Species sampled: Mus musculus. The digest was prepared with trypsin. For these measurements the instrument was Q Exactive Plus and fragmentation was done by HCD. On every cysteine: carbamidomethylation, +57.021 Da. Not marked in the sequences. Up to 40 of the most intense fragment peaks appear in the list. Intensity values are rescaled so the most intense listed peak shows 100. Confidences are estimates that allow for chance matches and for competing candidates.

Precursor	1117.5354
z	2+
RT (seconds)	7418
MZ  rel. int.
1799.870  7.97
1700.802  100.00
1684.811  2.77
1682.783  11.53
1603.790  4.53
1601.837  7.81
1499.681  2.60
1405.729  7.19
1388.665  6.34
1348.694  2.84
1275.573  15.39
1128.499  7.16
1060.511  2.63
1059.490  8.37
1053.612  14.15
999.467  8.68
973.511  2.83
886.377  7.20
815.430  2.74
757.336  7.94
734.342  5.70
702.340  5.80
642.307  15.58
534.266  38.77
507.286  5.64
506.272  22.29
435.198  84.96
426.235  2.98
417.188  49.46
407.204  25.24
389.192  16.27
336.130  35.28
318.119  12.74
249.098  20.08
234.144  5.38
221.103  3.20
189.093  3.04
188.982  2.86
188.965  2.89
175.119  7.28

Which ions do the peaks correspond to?
y6 (642.31), y7 +D (757.34), y8 +E (886.38), y9 +L (999.47), y10 +E (1128.50), y11 +F (1275.57), y12 +I (1388.67), y15 +PSQ (1700.80), y16 +V (1799.87), b2 +[-17.0265]-QH (249.10), b3 +S (336.13), b4 +V (435.20), b5 +V (534.27), b12 (1348.69), y13-NH3 (1499.68), y15-H2O (1682.78), b3-H2O (318.12), b4-H2O (417.19), a2 (221.10), a4 (407.20), a5 (506.27), int. PSQI (426.24)

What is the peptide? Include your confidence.
1. [-17.0265]-QHSVVPSQIFELEDGTSSYK (99%)

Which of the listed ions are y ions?
y6, y7, y8, y9, y10, y11, y12, y15 and y16.

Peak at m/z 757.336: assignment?
m/z 757.336 is labelled y7, which refers to the last 7 residues (DGTSSYK), charge 1+.